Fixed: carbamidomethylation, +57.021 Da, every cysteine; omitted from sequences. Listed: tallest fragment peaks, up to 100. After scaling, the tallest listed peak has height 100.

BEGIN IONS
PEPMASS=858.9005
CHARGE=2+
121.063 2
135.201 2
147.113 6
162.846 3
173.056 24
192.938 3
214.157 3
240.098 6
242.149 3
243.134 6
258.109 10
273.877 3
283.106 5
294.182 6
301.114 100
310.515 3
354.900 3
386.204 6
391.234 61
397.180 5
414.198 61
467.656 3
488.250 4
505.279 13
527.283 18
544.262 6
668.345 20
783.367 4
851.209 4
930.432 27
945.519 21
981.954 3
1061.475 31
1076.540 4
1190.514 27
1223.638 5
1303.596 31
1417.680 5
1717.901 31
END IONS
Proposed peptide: (+43.01)-EQLLEMFDYNPFK
Confidence in the match: 90%
Chemical formula: C79H113N17O24S; Calculated monoisotopic mass: 1715.7865 Da; Explained intensity: 78%; Bonds covered: 12 of 12; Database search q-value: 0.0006; Precursor neutral mass: 1715.786 Da
Fragment ions:
| m/z | ion |
|---|---|
| 301.11 | b2 |
| 414.20 | b3 |
| 391.23 | y3 |
| 1061.48 | y8 |
| 1303.60 | y10 |
| 1190.51 | y9 |
| 930.43 | y7 |
| 173.06 | b1 |
| 668.35 | y5 |
| 527.28 | b4 |
| 505.28 | y4 |
| 147.11 | y1 |
| 243.13 | LE internal |
| 294.18 | y2 |
| 386.20 | a3 |
| 283.11 | b2-18 |
| 783.37 | y6 |
| 488.25 | y4-17 |
| 214.16 | QL-28 internal |
| 242.15 | QL internal |

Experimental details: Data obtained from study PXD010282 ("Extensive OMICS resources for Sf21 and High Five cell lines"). The study covers Spodoptera frugiperda and Trichoplusia ni. Sample details: strain: High Five; material: cells; extract: tryptic peptides, high pH reversed-phase prefractionated; method: MaxQuant Andromeda peak list, HCD FTMS. The digesting enzyme was trypsin. The software merged each recognised isotope cluster into one peak at charge 1.